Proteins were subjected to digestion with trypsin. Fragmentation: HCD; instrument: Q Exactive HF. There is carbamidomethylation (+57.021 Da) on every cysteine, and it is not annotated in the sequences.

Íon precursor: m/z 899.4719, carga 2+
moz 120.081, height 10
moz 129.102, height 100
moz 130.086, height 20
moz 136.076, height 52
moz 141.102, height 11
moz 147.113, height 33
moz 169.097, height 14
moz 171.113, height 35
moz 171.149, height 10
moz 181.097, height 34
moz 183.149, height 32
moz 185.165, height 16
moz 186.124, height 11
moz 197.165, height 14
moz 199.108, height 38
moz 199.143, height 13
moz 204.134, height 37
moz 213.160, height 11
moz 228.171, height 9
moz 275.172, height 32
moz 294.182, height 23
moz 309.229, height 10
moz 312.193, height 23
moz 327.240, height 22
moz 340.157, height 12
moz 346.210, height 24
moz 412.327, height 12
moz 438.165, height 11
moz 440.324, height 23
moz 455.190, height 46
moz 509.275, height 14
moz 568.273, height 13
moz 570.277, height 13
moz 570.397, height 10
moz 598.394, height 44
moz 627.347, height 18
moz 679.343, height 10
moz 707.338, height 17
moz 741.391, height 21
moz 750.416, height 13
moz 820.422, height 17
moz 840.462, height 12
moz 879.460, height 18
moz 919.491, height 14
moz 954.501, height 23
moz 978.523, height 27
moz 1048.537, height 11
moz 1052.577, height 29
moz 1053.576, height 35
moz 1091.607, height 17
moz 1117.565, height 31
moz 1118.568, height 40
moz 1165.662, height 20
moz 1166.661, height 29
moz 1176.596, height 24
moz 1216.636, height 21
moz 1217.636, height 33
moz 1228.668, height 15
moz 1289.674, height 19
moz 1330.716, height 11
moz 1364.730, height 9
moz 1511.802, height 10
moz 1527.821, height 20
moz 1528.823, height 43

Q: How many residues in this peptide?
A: Peptide length = 17 residues.

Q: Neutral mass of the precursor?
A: 1796.929 Da = 2 × (m/z − 1.00728).

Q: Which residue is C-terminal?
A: Lysine, K.

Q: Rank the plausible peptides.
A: TPLEEHLVEGALYAAGK (firm)

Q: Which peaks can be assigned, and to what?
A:
| m/z | ion |
|---|---|
| 129.10 | y1-18 |
| 130.09 | y1-17 |
| 136.08 | imm Y |
| 147.11 | y1 |
| 171.11 | a2 |
| 181.10 | b2-18 |
| 186.12 | y2-18 |
| 199.11 | b2 |
| 204.13 | y2 |
| 275.17 | y3 |
| 294.18 | b3-18 |
| 312.19 | b3 |
| 346.21 | y4 |
| 509.28 | y5 |
| 570.28 | b5 |
| 679.34 | a6 |
| 707.34 | b6 |
| 750.42 | y8 |
| 820.42 | b7 |
| 879.46 | y9 |
| 919.49 | b8 |
| 978.52 | y10 |
| 1048.54 | b9 |
| 1091.61 | y11 |
| 1176.60 | b11 |
| 1228.67 | y12 |
| 1289.67 | b12 |

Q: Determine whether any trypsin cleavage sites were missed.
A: No missed cleavages.